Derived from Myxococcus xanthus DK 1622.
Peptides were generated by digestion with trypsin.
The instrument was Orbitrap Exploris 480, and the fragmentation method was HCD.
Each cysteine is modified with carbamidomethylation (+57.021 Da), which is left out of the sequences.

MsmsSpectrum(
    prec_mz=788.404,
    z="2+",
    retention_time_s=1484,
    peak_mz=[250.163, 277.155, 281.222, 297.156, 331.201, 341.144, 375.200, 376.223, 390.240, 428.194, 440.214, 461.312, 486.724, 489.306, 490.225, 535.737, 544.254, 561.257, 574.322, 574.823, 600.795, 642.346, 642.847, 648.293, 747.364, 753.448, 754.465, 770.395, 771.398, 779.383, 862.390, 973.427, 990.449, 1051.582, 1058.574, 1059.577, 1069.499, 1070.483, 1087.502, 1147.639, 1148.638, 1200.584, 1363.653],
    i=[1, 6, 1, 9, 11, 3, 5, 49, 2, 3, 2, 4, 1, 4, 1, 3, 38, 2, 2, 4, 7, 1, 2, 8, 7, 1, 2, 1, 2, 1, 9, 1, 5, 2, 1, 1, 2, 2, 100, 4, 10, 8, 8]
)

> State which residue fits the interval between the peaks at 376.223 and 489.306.
The distance between the peaks is 113.083, which fits the residue mass of leucine or isoleucine (L/I), 113.084.

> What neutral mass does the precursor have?
1574.793 Da; that is (m/z − 1.00728) times 2.

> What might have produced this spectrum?
* VLYLPQDVSADEAR [very high]

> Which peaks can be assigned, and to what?
1087.502 = y(10), 376.223 = b(3), 544.254 = y(10)(2+), 862.390 = y(8), 1200.584 = y(11), 1363.653 = y(12), 648.293 = y(6), 600.795 = y(11)(2+), 747.364 = y(7), 277.155 = internal-LY, 375.200 = y(3), 990.449 = y(9), 461.312 = a(4), 489.306 = b(4), 341.144 = internal-PQD, 535.737 = y(10)-NH3(2+), 440.214 = internal-PQDV, 390.240 = internal-LYL, 1070.483 = y(10)-NH3, 1069.499 = y(10)-H2O, 561.257 = y(5), 973.427 = y(9)-NH3, 486.724 = y(9)-H2O(2+), 490.225 = y(4)